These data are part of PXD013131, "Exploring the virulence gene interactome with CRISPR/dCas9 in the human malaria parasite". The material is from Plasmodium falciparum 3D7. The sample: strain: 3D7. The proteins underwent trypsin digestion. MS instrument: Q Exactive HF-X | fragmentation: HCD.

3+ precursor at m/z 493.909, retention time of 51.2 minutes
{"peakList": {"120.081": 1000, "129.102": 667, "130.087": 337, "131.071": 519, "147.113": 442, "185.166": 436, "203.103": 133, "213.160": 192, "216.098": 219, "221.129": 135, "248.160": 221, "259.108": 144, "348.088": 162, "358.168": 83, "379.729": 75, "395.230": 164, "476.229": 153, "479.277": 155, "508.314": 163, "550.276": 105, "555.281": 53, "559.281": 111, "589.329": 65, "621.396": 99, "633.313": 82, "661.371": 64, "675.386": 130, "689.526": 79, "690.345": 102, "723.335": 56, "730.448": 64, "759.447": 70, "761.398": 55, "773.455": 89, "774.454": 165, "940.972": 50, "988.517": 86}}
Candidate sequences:
- NTFEDDHIIFTK 99%
Modifications: none
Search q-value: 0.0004
Protein: 60S ribosomal subunit protein L24, putative (PF3D7_0506100, Q8I441)
Residues: 161-172
Protein's organism: Plasmodium falciparum
Order not shown by the fragments: N1-T2
Annotated peaks: 147.11 (y1); 248.16 (y2); 395.23 (y3); 508.31 (y4); 621.40 (y5); 379.73 (y6^2); 988.52 (y8); 559.28 (y9^2); 216.10 (b2); 129.10 (y1-18); 130.09 (y1-17); 550.28 (y9-18^2); 120.08 (F immonium)